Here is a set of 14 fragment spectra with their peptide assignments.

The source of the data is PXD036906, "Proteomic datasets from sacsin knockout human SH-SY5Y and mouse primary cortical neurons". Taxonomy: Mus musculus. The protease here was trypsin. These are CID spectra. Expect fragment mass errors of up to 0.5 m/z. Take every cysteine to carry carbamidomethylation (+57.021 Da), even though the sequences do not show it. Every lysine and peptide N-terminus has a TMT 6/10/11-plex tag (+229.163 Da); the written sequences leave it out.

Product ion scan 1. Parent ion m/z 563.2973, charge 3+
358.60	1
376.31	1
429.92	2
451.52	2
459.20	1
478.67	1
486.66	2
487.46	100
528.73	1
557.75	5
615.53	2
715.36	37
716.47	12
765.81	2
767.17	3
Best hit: NDRGGEDPNQK
Confidence in the match: confident, 99%
Peak identities:
487.46	b7^2+
715.36	y4
716.47	y4 13C
429.92	b6^2+

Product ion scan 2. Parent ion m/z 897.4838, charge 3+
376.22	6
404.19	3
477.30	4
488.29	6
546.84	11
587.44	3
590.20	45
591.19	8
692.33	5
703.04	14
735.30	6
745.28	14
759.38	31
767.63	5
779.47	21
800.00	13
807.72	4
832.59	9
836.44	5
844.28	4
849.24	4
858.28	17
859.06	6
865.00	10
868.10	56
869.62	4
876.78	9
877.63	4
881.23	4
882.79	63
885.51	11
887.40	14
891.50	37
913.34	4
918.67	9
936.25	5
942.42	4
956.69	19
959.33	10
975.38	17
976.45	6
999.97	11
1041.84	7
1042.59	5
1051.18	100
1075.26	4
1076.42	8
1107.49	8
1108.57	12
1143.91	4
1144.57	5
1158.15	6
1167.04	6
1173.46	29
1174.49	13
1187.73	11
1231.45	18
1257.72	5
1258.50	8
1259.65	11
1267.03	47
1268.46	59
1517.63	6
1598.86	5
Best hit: SSADSTSARPSQIPTPVSTNTK
Confidence in the match: confident, 99%
Peak identities:
1051.18	y18^2+
590.20	b4
891.50	p-18^3+
759.38	b13^2+
1173.46	y9
779.47	y5
956.69	b17^2+
975.38	y7
858.28	b15^2+
703.04	b12^2+
800.00	y13^2+
1174.49	y9 13C
1108.57	y19^2+
1187.73	y21^2+
546.84	b9^2+
999.97	b18^2+
1258.50	b11-18
1107.49	b20^2+
1076.42	y8
1158.15	b21^2+
1517.63	b13
976.45	y7 13C
488.29	y7^2+
1598.86	y13
692.33	y4
936.25	b8
477.30	y2
1143.91	y20^2+
807.72	b14^2+
913.34	y15^2+
404.19	b2
587.44	y9^2+

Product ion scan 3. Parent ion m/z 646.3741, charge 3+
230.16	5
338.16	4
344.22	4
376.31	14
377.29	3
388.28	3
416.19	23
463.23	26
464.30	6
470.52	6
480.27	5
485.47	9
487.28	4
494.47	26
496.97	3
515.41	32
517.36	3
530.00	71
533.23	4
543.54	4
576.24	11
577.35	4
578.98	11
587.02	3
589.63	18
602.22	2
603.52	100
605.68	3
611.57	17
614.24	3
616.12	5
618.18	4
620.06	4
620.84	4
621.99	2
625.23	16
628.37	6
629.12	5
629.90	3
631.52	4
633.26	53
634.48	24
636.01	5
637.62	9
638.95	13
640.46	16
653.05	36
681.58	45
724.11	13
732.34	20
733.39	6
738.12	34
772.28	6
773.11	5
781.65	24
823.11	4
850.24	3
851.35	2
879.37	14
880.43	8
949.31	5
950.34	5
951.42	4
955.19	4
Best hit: LLCFSHAFVGLSK
Confidence in the match: confident, 99%
Peak identities:
603.52	b8^2+
530.00	b7^2+
633.26	y4
681.58	b10^2+
653.05	b9^2+
738.12	b11^2+
494.47	b6^2+ or y11^3+
463.23	y2
781.65	b12^2+
732.34	y5
640.46	p-18^3+
879.37	y6
376.31	y1
576.24	y3
880.43	y6 13C
464.30	y2 13C
733.39	y5 13C
577.35	y3 13C
377.29	y1 13C

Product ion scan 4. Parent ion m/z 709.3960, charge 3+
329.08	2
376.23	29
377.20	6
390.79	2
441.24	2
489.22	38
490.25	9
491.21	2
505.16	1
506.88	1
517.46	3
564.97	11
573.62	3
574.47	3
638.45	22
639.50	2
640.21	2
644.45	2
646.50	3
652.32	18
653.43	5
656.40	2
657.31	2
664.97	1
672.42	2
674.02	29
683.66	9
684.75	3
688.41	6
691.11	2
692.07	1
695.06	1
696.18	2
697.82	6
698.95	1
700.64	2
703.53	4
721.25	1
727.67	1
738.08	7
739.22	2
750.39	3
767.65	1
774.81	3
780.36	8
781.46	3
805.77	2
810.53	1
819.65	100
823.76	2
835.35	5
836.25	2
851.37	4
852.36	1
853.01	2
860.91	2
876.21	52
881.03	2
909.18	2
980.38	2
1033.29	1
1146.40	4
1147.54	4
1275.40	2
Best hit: VNMFNPTLEAQYIK
Confidence in the match: confident, 99%
Peak identities:
819.65	b12^2+
876.21	b13^2+
489.22	y2
376.23	y1
674.02	b10^2+
638.45	b9^2+
652.32	y3
564.97	b8-18^2+
490.25	y2 13C
780.36	y4
377.20	y1 13C
835.35	b5
653.43	y3 13C
1146.40	b8
851.37	y5
573.62	b8^2+
646.50	y9^2+
781.46	y4 13C
329.08	b1
836.25	b5 13C
390.79	y4^2+
852.36	y5 13C

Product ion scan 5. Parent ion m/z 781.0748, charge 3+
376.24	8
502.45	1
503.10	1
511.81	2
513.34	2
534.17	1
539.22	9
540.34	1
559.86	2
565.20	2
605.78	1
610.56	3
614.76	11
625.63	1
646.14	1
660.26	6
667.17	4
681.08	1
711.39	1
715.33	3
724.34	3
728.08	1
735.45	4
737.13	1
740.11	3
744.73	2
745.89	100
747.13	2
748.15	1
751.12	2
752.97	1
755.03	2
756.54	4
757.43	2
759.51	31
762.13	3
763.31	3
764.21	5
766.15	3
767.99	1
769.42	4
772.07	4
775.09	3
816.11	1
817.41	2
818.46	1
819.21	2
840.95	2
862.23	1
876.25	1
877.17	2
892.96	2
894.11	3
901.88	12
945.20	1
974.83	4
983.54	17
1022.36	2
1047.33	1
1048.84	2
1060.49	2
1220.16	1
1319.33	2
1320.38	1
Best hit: VAISDTEDCVQLNQYK
Confidence in the match: probable, 90%
Peak identities:
983.54	b15^2+
901.88	b14^2+
539.22	y2
376.24	y1
660.26	b10^2+
764.21	y4-17
667.17	y3
775.09	p-18^3+
724.34	b11^2+
610.56	b9^2+
1319.33	b10
1022.36	y6
1060.49	b8
892.96	b14-18^2+
1320.38	b10 13C
540.34	y2 13C

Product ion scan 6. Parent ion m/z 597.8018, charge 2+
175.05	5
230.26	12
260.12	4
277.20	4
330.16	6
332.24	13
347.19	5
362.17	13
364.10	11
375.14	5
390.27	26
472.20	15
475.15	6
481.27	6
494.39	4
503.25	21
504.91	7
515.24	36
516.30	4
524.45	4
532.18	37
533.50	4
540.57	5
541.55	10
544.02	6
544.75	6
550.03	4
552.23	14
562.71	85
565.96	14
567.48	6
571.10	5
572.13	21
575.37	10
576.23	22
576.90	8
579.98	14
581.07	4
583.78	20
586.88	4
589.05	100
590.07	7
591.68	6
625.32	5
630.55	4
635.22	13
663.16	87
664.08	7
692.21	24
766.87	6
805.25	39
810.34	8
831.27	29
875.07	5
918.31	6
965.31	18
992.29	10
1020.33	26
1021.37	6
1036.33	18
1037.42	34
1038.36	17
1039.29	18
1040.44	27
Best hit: CICPPYR
Confidence in the match: probable, 85%
Peak identities:
589.05	p-18^2+
663.16	b3
805.25	y6
532.18	y4
1020.33	b6
390.27	b1
692.21	y5
503.25	b2
362.17	a1
635.22	a3
664.08	b3 13C
1021.37	b6 13C
475.15	a2
175.05	y1

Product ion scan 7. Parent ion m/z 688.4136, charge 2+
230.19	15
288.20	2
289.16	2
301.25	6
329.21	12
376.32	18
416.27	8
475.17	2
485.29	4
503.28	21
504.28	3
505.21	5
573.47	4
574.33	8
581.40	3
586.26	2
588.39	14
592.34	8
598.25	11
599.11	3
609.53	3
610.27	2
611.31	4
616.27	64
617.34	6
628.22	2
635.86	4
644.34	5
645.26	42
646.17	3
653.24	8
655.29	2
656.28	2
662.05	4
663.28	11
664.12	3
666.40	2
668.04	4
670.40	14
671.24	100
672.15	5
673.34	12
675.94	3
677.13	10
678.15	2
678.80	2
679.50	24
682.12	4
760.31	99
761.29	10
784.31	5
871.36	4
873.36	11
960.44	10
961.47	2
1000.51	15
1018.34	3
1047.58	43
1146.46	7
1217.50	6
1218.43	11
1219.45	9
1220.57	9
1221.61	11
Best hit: VSSLPASEK
Confidence in the match: confident, 99%
Peak identities:
760.31	y5
616.27	b4
1047.58	y8
679.50	p-18^2+
503.28	b3
376.32	y1
1000.51	b8
329.21	b1
598.25	b4-18
663.28	y4
873.36	y6
960.44	y7
761.29	y5 13C
574.33	y3-18
592.34	y3
416.27	b2
301.25	a1
617.34	b4 13C
505.21	y2
784.31	b6
485.29	b3-18
871.36	b7
599.11	b4-18 13C
664.12	y4 13C
504.28	b3 13C
475.17	a3
961.47	y7 13C

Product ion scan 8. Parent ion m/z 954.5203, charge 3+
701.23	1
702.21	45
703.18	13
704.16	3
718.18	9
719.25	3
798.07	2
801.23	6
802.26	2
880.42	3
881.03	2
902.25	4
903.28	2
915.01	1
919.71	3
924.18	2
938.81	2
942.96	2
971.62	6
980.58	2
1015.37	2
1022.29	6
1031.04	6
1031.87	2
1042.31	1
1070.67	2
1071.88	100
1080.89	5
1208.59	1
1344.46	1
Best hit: VCSAAPPSVLNETGFSLTVPASAK
Confidence in the match: probable, 90%
Peak identities:
702.21	y5
703.18	y5 13C
718.18	b5
1031.04	b18^2+
801.23	y6
1080.89	b19^2+
902.25	y7
719.25	b5 13C
880.42	b15^2+
802.26	y6 13C
903.28	y7 13C

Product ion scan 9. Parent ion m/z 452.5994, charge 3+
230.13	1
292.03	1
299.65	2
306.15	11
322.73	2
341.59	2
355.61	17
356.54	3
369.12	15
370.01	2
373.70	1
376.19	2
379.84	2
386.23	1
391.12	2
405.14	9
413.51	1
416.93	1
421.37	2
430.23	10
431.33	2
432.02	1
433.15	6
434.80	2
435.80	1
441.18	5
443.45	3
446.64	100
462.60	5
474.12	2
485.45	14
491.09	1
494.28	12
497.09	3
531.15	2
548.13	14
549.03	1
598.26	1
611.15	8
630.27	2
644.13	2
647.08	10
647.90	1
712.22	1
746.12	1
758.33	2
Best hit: TSLLNTQPPR
Confidence in the match: confident, 99%
Peak identities:
446.64	p-18^3+
369.12	y3
494.28	b7^2+
430.23	b6^2+
497.09	y4
758.33	b5
370.01	y3 13C
531.15	b3

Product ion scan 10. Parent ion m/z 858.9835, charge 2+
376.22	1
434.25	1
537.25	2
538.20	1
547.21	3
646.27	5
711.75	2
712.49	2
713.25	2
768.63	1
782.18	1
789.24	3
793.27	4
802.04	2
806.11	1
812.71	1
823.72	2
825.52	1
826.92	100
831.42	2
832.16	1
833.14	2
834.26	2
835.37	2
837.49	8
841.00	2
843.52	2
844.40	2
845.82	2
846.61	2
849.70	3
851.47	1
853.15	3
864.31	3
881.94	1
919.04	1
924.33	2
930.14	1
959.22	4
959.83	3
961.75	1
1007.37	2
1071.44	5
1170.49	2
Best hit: GFLVFAGCLM(+15.99)K
Confidence in the match: probable, 90%
Peak identities:
646.27	b4
1071.44	y7
793.27	b5
864.31	b6
547.21	b3
924.33	y6

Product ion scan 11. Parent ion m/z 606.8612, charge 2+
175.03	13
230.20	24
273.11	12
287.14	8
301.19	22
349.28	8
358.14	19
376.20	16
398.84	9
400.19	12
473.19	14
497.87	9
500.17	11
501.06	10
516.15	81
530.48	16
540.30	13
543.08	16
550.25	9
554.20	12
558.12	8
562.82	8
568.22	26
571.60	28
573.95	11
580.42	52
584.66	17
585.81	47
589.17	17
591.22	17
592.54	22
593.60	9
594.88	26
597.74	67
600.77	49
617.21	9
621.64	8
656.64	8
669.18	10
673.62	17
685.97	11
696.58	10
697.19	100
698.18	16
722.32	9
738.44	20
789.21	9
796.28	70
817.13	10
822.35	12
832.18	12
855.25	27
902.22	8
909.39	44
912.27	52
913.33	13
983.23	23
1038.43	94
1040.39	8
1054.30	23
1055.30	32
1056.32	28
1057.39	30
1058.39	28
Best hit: AGPLEVLER
Confidence in the match: confident, 99%
Peak identities:
697.19	b5
1038.43	b8
516.15	y4
796.28	b6
597.74	p-18^2+
912.27	y8
909.39	b7
855.25	y7
568.22	b4
301.19	b1
358.14	b2
698.18	b5 13C
913.33	y8 13C
175.03	y1
273.11	a1
550.25	b4-18

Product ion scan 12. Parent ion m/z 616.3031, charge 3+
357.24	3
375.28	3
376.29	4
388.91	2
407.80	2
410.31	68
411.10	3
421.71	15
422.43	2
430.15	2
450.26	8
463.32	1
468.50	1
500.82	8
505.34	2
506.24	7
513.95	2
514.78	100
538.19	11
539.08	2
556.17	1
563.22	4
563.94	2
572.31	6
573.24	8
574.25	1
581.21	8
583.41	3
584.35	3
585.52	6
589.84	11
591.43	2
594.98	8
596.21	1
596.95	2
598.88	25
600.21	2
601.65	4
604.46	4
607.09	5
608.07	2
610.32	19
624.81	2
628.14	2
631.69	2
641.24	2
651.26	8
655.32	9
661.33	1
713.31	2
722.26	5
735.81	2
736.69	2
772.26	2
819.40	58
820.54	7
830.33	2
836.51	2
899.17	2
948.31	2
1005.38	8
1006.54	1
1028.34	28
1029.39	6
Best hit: HTMNEGEPAIYAER
Confidence in the match: confident, 99%
Peak identities:
514.78	b7^2+
410.31	y7^2+
819.40	y7
1028.34	b7
598.88	b9^2+
610.32	p-18^3+
421.71	b5^2+
538.19	y4
589.84	b9-18^2+
655.32	b10^2+
450.26	b6^2+
1005.38	y9
651.26	y5
581.21	b3-18
820.54	y7 13C
1029.39	b7 13C
722.26	y6
563.22	b8^2+
772.26	b12^2+
539.08	y4 13C
1006.54	y9 13C

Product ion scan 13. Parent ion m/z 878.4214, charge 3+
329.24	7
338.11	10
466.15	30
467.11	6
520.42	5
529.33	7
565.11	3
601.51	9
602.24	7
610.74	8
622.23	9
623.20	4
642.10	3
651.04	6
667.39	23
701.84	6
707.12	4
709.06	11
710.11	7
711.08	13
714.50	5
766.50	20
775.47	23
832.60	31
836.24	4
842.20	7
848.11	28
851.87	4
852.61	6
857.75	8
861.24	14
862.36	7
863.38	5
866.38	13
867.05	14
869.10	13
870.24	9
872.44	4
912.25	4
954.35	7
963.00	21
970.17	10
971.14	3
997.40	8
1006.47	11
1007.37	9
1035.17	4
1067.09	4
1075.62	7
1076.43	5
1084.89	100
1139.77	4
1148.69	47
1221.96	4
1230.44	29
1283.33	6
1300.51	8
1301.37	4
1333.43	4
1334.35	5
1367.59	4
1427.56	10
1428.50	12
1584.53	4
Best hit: HFVIEDSYLSENTCSGVQYR
Confidence in the match: confident, 99%
Peak identities:
1084.89	b17^2+
1148.69	b18^2+
832.60	y14^2+ or b12^2+
466.15	y3
1230.44	b19^2+
667.39	b9^2+
775.47	b11^2+
963.00	b14^2+
766.50	b11-18^2+
869.10	y7
711.08	b10^2+
1006.47	b15^2+
709.06	y6
970.17	y8 or b6
338.11	y2
870.24	y7 13C
622.23	y5
997.40	b15-18^2+
610.74	b8^2+
1300.51	y11
529.33	b7^2+
467.11	y3 13C
1283.33	y11-17
701.84	b10-18^2+
1301.37	y11 13C
623.20	y5 13C
872.44	p-18^3+
707.12	y12^2+
1333.43	b9
565.11	y4

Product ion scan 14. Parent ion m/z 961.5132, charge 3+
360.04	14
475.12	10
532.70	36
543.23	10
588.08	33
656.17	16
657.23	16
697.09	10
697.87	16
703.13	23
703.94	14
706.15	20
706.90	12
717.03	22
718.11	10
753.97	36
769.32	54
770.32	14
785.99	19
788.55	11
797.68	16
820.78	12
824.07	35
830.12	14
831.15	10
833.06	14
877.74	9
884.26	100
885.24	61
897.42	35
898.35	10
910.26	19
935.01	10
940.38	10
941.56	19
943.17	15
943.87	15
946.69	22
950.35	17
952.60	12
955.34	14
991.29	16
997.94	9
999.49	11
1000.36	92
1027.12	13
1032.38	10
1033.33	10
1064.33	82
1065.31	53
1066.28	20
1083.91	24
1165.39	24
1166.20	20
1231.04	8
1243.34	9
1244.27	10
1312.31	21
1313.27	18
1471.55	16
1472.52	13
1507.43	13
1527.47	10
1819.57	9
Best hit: LEALIDPFDLDVFTPHLNSNLNR
Confidence in the match: confident, 99%
Peak identities:
884.26	b6
1000.36	y17^2+
1064.33	y9
885.24	b6 13C
769.32	b5
1065.31	y9 13C
532.70	y9^2+
1083.91	b17^2+
1165.39	y10
717.03	y6
1166.20	y10 13C
706.15	y12^2+
910.26	b14^2+
785.99	b12^2+
656.17	b4
1471.55	b11
830.12	y7
955.34	p-18^3+
770.32	b5 13C
1472.52	b11 13C
1027.12	b16^2+
820.78	y14^2+
543.23	b3
718.11	y6 13C
877.74	y15^2+
1243.34	b9